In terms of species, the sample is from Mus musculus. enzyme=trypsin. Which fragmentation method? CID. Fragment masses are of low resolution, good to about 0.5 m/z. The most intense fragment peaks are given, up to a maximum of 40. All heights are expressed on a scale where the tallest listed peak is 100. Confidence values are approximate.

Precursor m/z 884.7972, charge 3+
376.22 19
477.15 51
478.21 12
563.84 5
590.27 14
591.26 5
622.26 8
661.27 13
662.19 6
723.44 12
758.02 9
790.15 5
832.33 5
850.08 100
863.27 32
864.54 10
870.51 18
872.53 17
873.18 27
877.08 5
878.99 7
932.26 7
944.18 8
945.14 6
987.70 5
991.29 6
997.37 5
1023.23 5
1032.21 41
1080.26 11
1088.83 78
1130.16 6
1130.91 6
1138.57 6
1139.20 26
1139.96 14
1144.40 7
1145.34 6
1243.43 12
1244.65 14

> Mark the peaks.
[(376.22, "y1"), (477.15, "y2"), (478.21, "y2 M+1"), (590.27, "y3"), (591.26, "y3 M+1"), (661.27, "y4"), (662.19, "y4 M+1"), (723.44, "b11 2+"), (758.02, "b12-H2O 2+ or b5"), (790.15, "y5"), (944.18, "b6"), (991.29, "y7"), (1032.21, "b17 2+"), (1088.83, "b18 2+"), (1139.20, "b19 2+"), (1144.40, "b8"), (1145.34, "b8 M+1"), (1243.43, "b9")]

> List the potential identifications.
- [+229.1629]-IQSEAWSLVDSSENSEAITK[+229.1629], confident, 99%

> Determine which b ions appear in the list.
b6, b8, b9, b11, b17, b18 and b19.

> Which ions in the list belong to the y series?
y1, y2, y3, y4, y5 and y7.

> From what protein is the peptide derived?
Aftiphilin (Aftph, Q80WT5), residues 330 to 349.

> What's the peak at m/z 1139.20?
Ion b19 2+ is the peak at m/z 1139.20: the first 19 residues (IQSEAWSLVDSSENSEAIT), charge 2+.